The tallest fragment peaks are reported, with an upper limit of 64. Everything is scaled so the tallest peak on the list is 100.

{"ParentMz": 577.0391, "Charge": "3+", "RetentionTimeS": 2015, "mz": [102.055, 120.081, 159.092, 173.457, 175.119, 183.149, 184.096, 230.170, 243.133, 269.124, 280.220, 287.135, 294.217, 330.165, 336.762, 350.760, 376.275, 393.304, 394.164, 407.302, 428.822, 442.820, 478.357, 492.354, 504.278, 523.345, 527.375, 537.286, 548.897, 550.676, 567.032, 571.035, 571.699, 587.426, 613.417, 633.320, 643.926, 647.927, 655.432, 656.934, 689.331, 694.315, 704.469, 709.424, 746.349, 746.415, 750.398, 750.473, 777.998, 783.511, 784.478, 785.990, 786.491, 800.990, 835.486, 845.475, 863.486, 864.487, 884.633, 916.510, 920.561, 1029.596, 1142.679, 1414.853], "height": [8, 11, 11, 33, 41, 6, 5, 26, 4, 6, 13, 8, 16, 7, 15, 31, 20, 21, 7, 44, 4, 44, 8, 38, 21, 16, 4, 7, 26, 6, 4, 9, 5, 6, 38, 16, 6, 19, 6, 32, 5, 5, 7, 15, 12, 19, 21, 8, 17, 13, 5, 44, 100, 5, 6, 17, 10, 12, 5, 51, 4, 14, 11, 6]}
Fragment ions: y1 +R 175.119, y4 +SIE 504.278, y5 +E 633.320, y7 +VL 845.475, y8 +A 916.510, y9 +I 1029.596, y10 +L 1142.679, b1 +[+229.1629]-K[+229.1629] 587.426, b1++ 294.217, b2++ +L 350.760, b3++ +I 407.302, b4 +A 884.633, b4++ 442.820, b5++ +V 492.354, b6++ +L 548.897, b7++ +E 613.417, b8++ +S 656.934, b10++ +IE 777.998, y2-NH3 287.135, b8-H2O++ 647.927, b9-H2O++ 704.469, precursor-H2O+++ 571.035, int(LE) 243.133, int(LES) 330.165, E immonium 102.055, intact tag 230.170
Top candidate: [+229.1629]-K[+229.1629]LIAVLESIER
How sure: 99%
Modified residues: a TMT 6/10/11-plex tag on the N-terminus and a TMT 6/10/11-plex tag on K1
Molecular formula: C73[13C]8H143N17[15N]2O21
Mass error: +2.3 ppm
Share of listed intensity explained: 52%
Bonds covered: 9 of 10
Source protein: E3 ubiquitin-protein ligase HECTD1 (HECTD1, Q9ULT8)
Species: Homo sapiens

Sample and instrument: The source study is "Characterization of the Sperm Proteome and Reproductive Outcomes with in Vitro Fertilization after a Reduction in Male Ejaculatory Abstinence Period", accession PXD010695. The origin of the sample is Homo sapiens. Experimental condition: material: sperm from semen; clinical group: normal. The digesting enzyme was trypsin. Spectra were acquired by HCD fragmentation; the instrument was Orbitrap Fusion.